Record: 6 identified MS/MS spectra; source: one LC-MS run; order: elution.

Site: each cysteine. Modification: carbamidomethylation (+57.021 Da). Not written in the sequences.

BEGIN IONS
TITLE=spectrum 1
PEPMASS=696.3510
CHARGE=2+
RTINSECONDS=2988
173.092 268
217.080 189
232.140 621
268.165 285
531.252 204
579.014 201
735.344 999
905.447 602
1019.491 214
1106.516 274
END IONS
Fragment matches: 232.14 is y2 +GR, 531.25 is y5 +SPD, 735.34 is y7 +GF, 905.45 is y9 +GI, 1019.49 is y10 +N, 1106.52 is y11 +S, 173.09 is b2 +AT, 268.17 is b3-H2O
Interpretation: ATISNGIGFSPDGR
Estimated confidence: 99%
Competing matches: nothing close
Precursor error: +2.4 ppm; Share of listed intensity explained: 90%; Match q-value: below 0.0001

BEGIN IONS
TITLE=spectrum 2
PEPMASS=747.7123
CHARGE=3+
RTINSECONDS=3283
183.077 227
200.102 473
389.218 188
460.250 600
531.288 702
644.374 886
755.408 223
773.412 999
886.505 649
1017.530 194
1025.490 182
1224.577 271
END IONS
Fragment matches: 389.22 is y4, 460.25 is y5 +A, 531.29 is y6 +A, 644.37 is y7 +L, 773.41 is y8 +E, 886.51 is y9 +L, 1017.53 is y10 +M, 200.10 is b2 +AQ, 1224.58 is b11, 755.41 is y8-H2O, 183.08 is b2-NH3
Interpretation: AQKLDHVSSEEMLELAANGAK
Estimated confidence: 90%
Competing matches: nothing close
Precursor error: +2.0 ppm; Share of listed intensity explained: 97%; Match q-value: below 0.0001

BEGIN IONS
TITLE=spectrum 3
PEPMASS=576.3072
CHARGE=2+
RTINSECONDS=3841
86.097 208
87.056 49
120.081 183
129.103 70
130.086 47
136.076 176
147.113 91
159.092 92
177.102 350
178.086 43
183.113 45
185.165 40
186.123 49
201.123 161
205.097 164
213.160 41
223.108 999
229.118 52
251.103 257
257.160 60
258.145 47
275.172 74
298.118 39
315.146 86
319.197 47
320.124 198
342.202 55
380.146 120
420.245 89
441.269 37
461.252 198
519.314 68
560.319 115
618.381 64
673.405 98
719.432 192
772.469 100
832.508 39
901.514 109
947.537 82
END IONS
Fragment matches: 147.11 is y1 +K, 275.17 is y2 +Q, 461.25 is y3 +W, 560.32 is y4 +V, 673.41 is y5 +L, 772.47 is y6 +V, 901.51 is y7 +E, 251.10 is b2 +SY, 380.15 is b3 +E, 129.10 is y1-H2O, 130.09 is y1-NH3, 257.16 is y2-H2O, 258.15 is y2-NH3, 223.11 is a2, 185.17 is internal VL-CO, 201.12 is internal EV-CO, 213.16 is internal VL, 229.12 is internal EV, 315.15 is internal WQ, 342.20 is internal EVL, 441.27 is internal EVLV, 86.10 is immonium L/I, 136.08 is immonium Y, 159.09 is immonium W
Interpretation: SYEVLVWQK
Estimated confidence: 99%
Competing matches: nothing close
Precursor error: -2.1 ppm; Share of listed intensity explained: 66%; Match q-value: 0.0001
Likely also present: GFDITVVTTAK, charge 2, m/z 576.32; its peaks: 205.10 is b2, 319.20 is y3, 320.12 is b3, 420.25 is y4, 519.31 is y5, 618.38 is y6, 719.43 is y7, 832.51 is y8, 947.54 is y9

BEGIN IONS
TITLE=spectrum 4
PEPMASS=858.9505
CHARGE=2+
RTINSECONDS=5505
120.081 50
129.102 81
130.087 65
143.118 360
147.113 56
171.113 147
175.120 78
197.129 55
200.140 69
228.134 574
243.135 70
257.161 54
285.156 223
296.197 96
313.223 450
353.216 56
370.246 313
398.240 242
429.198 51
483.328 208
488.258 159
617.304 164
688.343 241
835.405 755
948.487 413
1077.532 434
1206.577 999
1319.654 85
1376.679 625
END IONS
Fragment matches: 175.12 is y1 +R, 488.26 is y4 +NQA, 617.30 is y5 +E, 688.34 is y6 +A, 835.41 is y7 +F, 948.49 is y8 +I, 1077.53 is y9 +E, 1206.58 is y10 +E, 1319.65 is y11 +I, 1376.68 is y12 +G, 171.11 is b2 +LG, 228.13 is b3 +G, 398.24 is b5 +IG, 143.12 is a2, 200.14 is a3, 370.25 is a5, 243.14 is internal IE, 285.16 is internal GGIG, 429.20 is internal GIEE, 120.08 is immonium F
Interpretation: LGGIGIEEIFAENQAR
Estimated confidence: 99%
Competing matches: nothing close
Precursor error: +1.3 ppm; Share of listed intensity explained: 84%; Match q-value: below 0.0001

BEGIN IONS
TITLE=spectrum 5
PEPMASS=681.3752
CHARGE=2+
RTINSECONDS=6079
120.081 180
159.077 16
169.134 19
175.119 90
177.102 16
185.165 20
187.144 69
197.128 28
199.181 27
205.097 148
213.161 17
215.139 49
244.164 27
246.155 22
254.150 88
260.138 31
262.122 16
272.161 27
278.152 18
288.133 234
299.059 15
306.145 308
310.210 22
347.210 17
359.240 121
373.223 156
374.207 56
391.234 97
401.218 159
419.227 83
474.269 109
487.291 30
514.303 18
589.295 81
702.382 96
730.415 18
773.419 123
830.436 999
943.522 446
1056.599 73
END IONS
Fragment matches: 175.12 is y1 +R, 246.16 is y2 +A, 359.24 is y3 +L, 474.27 is y4 +D, 589.30 is y5 +D, 702.38 is y6 +L, 773.42 is y7 +A, 830.44 is y8 +G, 943.52 is y9 +I, 1056.60 is y10 +L, 205.10 is b2 +FG, 306.15 is b3 +T, 419.23 is b4 +L, 288.13 is b3-H2O, 401.22 is b4-H2O, 514.30 is b5-H2O, 177.10 is a2, 278.15 is a3, 391.23 is a4, 159.08 is internal GT, 187.14 is internal TL-CO, 197.13 is internal TL-H2O, 215.14 is internal TL, 254.15 is internal GTL-H2O, 272.16 is internal GTL, 120.08 is immonium F
Interpretation: FGTLIGALDDLAR
Estimated confidence: 99%
Competing matches: nothing close
Precursor error: +0.6 ppm; Share of listed intensity explained: 89%; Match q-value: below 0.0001

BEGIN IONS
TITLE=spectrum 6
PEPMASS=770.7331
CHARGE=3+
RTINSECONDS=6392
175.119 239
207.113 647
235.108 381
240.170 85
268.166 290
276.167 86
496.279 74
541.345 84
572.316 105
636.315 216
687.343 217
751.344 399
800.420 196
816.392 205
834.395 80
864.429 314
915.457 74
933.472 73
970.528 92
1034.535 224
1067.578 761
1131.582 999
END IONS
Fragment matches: 175.12 is y1 +R, 276.17 is y2 +T, 636.32 is y5 +M(+15.99)NV, 751.34 is y6 +D, 864.43 is y7 +L, 1034.54 is y9 +GI, 1131.58 is y10 +P, 235.11 is b2 +AY, 834.40 is b9, 933.47 is b10 +V, 572.32 is y5-CH4SO, 687.34 is y6-CH4SO, 970.53 is y9-CH4SO, 816.39 is b9-H2O, 915.46 is b10-H2O, 207.11 is a2, 268.17 is internal PGI, 496.28 is internal PGILD
Interpretation: AYLDAGATAVFVPGILDM(+15.99)NVTR
Estimated confidence: 90%
Competing matches: nothing close
Precursor error: +2.1 ppm; Share of listed intensity explained: 81%; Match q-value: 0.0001

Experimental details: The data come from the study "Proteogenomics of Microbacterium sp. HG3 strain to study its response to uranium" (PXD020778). Material from Microbacterium sp. was analysed. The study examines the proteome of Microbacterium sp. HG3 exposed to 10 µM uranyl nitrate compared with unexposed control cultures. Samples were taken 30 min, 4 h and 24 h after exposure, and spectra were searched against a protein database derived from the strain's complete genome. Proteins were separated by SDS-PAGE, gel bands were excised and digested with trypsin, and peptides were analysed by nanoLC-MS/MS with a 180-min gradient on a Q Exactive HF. The sample: strain: HG3. Digestion: trypsin. The peptides were measured on Q Exactive HF.